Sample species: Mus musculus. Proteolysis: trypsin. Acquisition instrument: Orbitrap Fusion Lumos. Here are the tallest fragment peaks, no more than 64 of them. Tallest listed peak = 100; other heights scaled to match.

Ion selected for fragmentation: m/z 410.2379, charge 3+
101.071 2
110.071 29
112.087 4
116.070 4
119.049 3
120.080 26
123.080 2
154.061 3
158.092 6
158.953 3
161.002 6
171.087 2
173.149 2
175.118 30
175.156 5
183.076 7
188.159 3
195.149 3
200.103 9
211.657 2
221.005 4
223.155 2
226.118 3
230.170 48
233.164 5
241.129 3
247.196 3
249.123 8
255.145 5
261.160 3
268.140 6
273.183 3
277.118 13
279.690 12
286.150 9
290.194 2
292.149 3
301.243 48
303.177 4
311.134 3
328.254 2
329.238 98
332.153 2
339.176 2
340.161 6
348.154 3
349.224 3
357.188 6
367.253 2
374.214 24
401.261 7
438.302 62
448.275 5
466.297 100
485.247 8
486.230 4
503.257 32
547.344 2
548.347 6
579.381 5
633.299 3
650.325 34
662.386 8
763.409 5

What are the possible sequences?
[+229.1629]-VHLFEAQR [0.99]

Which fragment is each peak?
101.071 Q immonium; 110.071 H immonium; 112.087 R-NH3 immonium; 120.080 F immonium; 158.092 y1-NH3; 175.118 y1; 200.103 int(AQ); 230.170 cleaved tag; 233.164 int(LF-CO); 249.123 int(FE-CO); 261.160 int(LF); 277.118 int(FE); 286.150 y2-NH3; 290.194 b3++; 301.243 a1; 303.177 y2; 329.238 b1; 348.154 int(FEA); 357.188 y3-NH3; 374.214 y3; 438.302 a2; 466.297 b2; 485.247 y4-H2O; 486.230 y4-NH3; 503.257 y4; 579.381 b3; 633.299 y5-NH3; 650.325 y5; 763.409 y6

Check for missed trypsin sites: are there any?
Count: 0.

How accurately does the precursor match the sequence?
The calculated m/z equals 410.2382; accordingly, the error equals -0.7 ppm.

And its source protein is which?
Roquin-2 (Rc3h2, P0C090), residues 876 to 883.

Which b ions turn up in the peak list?
b1, b2 and b3.